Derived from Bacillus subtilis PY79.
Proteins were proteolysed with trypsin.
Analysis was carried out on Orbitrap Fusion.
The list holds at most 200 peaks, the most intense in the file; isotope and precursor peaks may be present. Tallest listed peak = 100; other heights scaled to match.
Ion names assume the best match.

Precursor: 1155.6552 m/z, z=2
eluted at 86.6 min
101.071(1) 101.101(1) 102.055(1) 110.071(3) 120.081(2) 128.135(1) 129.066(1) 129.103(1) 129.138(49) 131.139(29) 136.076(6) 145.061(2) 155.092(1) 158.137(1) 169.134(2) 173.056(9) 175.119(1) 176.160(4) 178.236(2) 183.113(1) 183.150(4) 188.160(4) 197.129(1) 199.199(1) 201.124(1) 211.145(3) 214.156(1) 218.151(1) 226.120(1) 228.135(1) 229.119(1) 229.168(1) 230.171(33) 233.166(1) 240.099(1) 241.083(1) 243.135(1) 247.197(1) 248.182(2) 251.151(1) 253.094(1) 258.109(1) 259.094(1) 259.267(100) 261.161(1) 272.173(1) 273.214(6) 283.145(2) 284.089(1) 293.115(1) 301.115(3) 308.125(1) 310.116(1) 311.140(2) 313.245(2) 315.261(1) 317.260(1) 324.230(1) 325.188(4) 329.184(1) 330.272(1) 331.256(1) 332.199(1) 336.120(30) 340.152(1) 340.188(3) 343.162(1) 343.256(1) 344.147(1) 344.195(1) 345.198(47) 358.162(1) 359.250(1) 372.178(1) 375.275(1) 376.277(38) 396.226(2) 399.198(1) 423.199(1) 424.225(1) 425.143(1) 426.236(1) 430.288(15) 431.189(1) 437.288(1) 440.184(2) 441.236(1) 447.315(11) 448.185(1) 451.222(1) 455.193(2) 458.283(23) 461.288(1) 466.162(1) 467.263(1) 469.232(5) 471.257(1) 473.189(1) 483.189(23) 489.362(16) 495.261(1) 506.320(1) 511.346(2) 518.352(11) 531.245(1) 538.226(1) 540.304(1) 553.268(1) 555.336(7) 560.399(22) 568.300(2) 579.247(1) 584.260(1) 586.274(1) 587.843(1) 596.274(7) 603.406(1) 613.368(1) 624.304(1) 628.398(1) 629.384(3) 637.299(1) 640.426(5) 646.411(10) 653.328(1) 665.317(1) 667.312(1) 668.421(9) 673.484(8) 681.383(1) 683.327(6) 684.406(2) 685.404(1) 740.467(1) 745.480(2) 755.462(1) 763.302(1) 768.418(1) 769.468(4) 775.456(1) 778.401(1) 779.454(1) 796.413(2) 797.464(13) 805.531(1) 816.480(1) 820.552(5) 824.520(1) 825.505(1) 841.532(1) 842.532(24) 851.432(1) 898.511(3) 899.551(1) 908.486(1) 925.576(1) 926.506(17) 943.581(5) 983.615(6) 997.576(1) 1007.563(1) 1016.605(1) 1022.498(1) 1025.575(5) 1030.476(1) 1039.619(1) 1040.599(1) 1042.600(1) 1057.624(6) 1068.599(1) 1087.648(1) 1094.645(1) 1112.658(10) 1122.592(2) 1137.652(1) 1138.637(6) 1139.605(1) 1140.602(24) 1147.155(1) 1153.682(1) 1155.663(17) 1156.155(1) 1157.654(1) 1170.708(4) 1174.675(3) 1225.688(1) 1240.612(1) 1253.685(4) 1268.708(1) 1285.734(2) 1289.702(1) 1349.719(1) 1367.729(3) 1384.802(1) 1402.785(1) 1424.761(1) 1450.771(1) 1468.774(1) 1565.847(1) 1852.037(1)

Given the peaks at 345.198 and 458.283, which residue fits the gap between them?
The spacing of 113.085 matches leucine or isoleucine (L/I), whose residue mass is 113.084.

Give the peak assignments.
376.277 is y1 +K(+229.16); 447.315 is y2 +A; 518.352 is y3 +A; 646.411 is y4 +Q; 745.480 is y5 +V; 842.532 is y6 +P; 943.581 is y7 +T; 1057.624 is y8 +N; 1170.708 is y9 +I; 1285.734 is y10 +D; 1384.802 is y11 +V; 345.198 is b1 +(+229.16)-D; 458.283 is b2 +L; 555.336 is b3 +P; 668.421 is b4 +L; 797.464 is b5 +E; 926.506 is b6 +E; 1025.575 is b7 +V; 1140.602 is b8 +D; 1253.685 is b9 +I; 1367.729 is b10 +N; 1468.774 is b11 +T; 359.250 is y1-NH3; 628.398 is y4-H2O; 629.384 is y4-NH3; 825.505 is y6-NH3; 925.576 is y7-H2O; 1039.619 is y8-H2O; 1040.599 is y8-NH3; 1153.682 is y9-NH3; 1268.708 is y10-NH3; 779.454 is b5-H2O; 1007.563 is b7-H2O; 1122.592 is b8-H2O; 1349.719 is b10-H2O; 1450.771 is b11-H2O; 430.288 is a2; 640.426 is a4; 769.468 is a5; 898.511 is a6; 997.576 is a7; 1225.688 is a9; 1155.663 is p++; 169.134 is internal-PV-CO; 183.150 is internal-LP-CO; 197.129 is internal-PV; 201.124 is internal-EV-CO; 211.145 is internal-LP; 228.135 is internal-IN; 229.119 is internal-EV; 241.083 is internal-EE-H2O; 243.135 is internal-LE; 259.094 is internal-EE; 324.230 is internal-LPL; 325.188 is internal-PVQ; 329.184 is internal-INT; 340.152 is internal-EEV-H2O; 340.188 is internal-PLE; 343.162 is internal-DIN; 344.147 is internal-EVD; 358.162 is internal-EEV; 372.178 is internal-LEE; 396.226 is internal-PVQA; 426.236 is internal-INTP; 467.263 is internal-PVQAA; 469.232 is internal-PLEE; 473.189 is internal-EEVD; 568.300 is internal-PLEEV; 683.327 is internal-PLEEVD; 101.071 is Imm-Q; 102.055 is Imm-E; 230.171 is intact tag; 128.135 is reporter; 129.138 is reporter; 131.139 is reporter; 1156.155 is p++ iso1

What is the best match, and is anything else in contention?
(+229.16)-DLPLEEVDINTPVQAAK(+229.16), very high

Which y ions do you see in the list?
y1, y2, y3, y4, y5, y6, y7, y8, y9, y10 and y11.

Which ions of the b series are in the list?
b1, b2, b3, b4, b5, b6, b7, b8, b9, b10 and b11.

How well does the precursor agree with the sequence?
Theoretical m/z = 1155.6515, thus error = +3.2 ppm.